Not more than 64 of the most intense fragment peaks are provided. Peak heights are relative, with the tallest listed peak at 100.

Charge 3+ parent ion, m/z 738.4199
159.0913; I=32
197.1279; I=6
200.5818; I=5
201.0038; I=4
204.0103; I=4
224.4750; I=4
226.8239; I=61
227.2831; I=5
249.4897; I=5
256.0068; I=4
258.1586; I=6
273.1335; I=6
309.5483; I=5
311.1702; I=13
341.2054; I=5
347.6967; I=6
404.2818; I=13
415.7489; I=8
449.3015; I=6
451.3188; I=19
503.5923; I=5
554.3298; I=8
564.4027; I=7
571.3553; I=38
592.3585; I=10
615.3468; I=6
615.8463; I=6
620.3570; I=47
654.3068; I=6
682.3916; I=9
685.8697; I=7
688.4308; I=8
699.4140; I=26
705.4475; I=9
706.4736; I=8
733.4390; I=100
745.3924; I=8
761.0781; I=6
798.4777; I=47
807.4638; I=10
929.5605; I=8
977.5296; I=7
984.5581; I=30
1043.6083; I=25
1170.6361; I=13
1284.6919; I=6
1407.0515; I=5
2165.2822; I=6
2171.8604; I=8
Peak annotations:
m/z 571.3553: y5
m/z 699.4140: y6 +Q
m/z 798.4777: y7 +V
m/z 984.5581: y8 +W
m/z 1170.6361: y9 +W
m/z 1284.6919: y10 +N
m/z 404.2818: b1 +[TMTpro]-V
m/z 620.3570: b3 +SE
m/z 733.4390: b4 +L
m/z 929.5605: b6 +PV
m/z 1043.6083: b7 +N
m/z 554.3298: y5-NH3
m/z 682.3916: y6-NH3
m/z 341.2054: y6-H2O++
m/z 592.3585: a3
m/z 705.4475: a4
m/z 197.1279: int PV
m/z 311.1702: int PVN
m/z 159.0913: immonium W
Peptide: [TMTpro]-VSELPVNWWVQPSVIR [0.99]
Modifications: a TMTpro tag on the N-terminus; Molecular formula: C98[13C]7H162N24[15N]2O26; Mass error: +2.2 ppm; Measured neutral mass: 2212.238 Da; Termini: one end was not made by the enzyme

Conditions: Proteolysis: trypsin. These spectra were measured on Orbitrap Fusion Lumos.